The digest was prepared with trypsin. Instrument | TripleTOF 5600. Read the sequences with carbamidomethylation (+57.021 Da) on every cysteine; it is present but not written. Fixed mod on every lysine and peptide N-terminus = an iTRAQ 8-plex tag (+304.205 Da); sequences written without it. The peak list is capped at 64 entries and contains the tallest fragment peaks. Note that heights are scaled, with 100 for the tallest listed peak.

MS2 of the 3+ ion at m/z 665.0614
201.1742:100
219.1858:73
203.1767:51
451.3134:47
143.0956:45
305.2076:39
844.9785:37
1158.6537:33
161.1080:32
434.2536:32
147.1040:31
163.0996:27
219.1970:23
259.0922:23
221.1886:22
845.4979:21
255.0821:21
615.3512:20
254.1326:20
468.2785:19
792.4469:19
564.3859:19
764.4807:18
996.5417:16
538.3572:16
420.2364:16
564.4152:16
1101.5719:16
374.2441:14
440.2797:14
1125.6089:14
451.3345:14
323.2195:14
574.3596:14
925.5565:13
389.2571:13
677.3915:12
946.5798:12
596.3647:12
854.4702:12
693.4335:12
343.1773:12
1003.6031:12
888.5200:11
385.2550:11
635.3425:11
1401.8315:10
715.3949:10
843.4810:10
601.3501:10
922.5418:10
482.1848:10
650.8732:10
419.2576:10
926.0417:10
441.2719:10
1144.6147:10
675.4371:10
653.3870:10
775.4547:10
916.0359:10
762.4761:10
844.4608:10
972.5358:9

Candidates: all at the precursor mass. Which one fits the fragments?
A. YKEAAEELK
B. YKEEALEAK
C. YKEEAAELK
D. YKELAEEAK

C fits best. Match counts for b and y ions: 5 for A, 5 for B, 8 for C and 2 for D.

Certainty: 0.99
Ions assigned: y1 at 451.3134, y3 at 693.4335, y4 at 764.4807, b1 at 468.2785, b4 at 1158.6537, b5(2+) at 615.3512, b6(2+) at 650.8732, b7(2+) at 715.3949, y3-18 at 675.4371, a1 at 440.2797